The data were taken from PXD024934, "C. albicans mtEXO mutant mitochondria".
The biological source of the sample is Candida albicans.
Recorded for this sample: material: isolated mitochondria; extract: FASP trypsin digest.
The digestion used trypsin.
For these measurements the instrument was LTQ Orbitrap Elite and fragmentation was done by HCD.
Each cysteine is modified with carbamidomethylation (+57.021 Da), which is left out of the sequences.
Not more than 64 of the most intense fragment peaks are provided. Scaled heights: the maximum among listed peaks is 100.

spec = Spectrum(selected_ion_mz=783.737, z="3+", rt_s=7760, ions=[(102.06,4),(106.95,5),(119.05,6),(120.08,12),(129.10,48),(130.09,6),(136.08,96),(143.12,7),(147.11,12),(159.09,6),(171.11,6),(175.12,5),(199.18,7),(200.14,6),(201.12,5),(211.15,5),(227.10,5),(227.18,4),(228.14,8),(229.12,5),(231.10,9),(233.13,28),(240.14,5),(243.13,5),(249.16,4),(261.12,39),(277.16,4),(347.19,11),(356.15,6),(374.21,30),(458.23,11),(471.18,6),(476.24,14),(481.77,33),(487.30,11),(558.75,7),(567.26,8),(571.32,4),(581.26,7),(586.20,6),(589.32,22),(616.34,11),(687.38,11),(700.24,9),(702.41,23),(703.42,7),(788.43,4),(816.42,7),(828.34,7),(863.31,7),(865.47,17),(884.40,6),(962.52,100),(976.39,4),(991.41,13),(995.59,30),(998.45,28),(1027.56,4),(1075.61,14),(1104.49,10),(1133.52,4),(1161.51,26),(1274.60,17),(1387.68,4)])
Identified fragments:
Imm-E: 102.06
y1-H2O: 129.10
y1-NH3: 130.09
Imm-Y: 136.08
a2: 143.12
y1: 147.11
b2: 171.11
int(LI-CO): 199.18
int(IP): 211.15
int(PE): 227.10
int(LI): 227.18
int(PY-CO): 233.13
int(LE): 243.13
int(YL-CO): 249.16
int(PY): 261.12
int(YL): 277.16
y3: 347.19
int(PEE): 356.15
int(IPY): 374.21
y4-H2O: 458.23
int(PEED): 471.18
y4: 476.24
y8++: 481.77
int(YLIP): 487.30
y5-H2O: 571.32
b10++: 581.26
int(PEEDD): 586.20
y5: 589.32
int(PYILE): 616.34
int(PYILEA): 687.38
int(PEEDDN): 700.24
y6: 702.41
y7: 865.47
b8: 884.40
y8: 962.52
b9: 998.45
y9: 1075.61
a10: 1133.52
b10: 1161.51
b11: 1274.60
b12: 1387.68
Interpretation: AVKPEEDDNYLIPYILEAEK (99%)
PTMs: none; Matched intensity: 80%; Bond coverage: 12 of 19; Source protein: Cytochrome b-c1 complex subunit 7, mitochondrial (QCR7, Q5ABS1); Protein positions: 93-112; Organism: Candida albicans; Order not shown by the fragments: A1-V2, K3-D8, A18-E19